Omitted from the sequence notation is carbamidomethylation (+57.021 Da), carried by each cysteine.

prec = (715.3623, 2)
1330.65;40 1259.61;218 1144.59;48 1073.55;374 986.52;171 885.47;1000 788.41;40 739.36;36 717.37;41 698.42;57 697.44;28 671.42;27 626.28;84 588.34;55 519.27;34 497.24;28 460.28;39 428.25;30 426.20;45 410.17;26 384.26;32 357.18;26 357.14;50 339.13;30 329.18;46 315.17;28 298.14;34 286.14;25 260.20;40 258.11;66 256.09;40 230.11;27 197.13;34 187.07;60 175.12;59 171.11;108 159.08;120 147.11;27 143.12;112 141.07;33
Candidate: VAN(+0.98)ASTPAEQAELK [near certain]
Mods: deamidation on N3; Calculated monoisotopic mass: 1428.7096 Da; Precursor error: +0.3 ppm; Intensity explained: 84%; Bond coverage: 12 of 13; Precursor neutral mass: 1428.710 Da; Residues whose order the peaks leave open: A11-E12
Annotation: {"y1 +K": 147.11, "y2 +L": 260.20, "y4 +AE": 460.28, "y5 +Q": 588.34, "y6 +E": 717.37, "y7 +A": 788.41, "y8 +P": 885.47, "y9 +T": 986.52, "y10 +S": 1073.55, "y11 +A": 1144.59, "y12 +N(+0.98)": 1259.61, "y13 +A": 1330.65, "b2 +VA": 171.11, "b3 +N(+0.98)": 286.14, "b4 +A": 357.18, "b5-H2O": 426.20, "a2": 143.12, "a4": 329.18, "int. AS-H2O": 141.07, "int. AS": 159.08, "int. AN(+0.98)": 187.07, "int. EQ-CO": 230.11, "int. EQ": 258.11, "int. PAEQA": 497.24, "int. PAEQAE": 626.28}

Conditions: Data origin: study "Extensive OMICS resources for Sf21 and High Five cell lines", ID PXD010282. The study's record names Spodoptera frugiperda and Trichoplusia ni. enzyme=trypsin. Processing: isotope clusters collapsed and converted to charge 1; other peaks left as measured.